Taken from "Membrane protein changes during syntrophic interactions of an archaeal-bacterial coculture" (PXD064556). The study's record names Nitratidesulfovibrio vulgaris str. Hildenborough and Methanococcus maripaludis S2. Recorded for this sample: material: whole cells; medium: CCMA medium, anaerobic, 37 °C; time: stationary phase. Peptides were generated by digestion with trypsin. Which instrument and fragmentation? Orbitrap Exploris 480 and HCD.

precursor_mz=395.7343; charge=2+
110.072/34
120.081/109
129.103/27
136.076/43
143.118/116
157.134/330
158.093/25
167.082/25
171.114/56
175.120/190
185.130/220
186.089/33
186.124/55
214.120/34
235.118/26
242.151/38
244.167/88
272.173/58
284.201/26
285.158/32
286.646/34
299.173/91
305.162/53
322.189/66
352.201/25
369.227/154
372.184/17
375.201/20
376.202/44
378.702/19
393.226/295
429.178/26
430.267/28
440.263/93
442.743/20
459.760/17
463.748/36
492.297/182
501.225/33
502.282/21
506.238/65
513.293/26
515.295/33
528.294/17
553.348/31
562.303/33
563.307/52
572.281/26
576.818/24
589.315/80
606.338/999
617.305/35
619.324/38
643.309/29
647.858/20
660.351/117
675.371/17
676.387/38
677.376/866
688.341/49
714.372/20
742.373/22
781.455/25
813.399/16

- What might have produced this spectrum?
  1. IANVAFR | 99%

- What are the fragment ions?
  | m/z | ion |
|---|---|
| 175.120 | y1+ +R |
| 322.189 | y2+ +F |
| 393.226 | y3+ +A |
| 492.297 | y4+ +V |
| 606.338 | y5+ +N |
| 677.376 | y6+ +A |
| 185.130 | b2+ +IA |
| 299.173 | b3+ +N |
| 158.093 | y1-NH3+ |
| 305.162 | y2-NH3+ |
| 376.202 | y3-NH3+ |
| 589.315 | y5-NH3+ |
| 660.351 | y6-NH3+ |
| 157.134 | a2+ |
| 186.089 | internal AN |
| 186.124 | internal NV-CO |
| 214.120 | internal NV |
| 285.158 | internal ANV |
| 120.081 | Imm-F |
Likely co-fragmented peptide: LGLAAPHHEVLAPPR/4 at m/z 395.23, with b2+ 171.114, y2+ 272.173, b3+ 284.201, y3+ 369.227, y4+ 440.263, y5+ 553.348, y7+ 781.455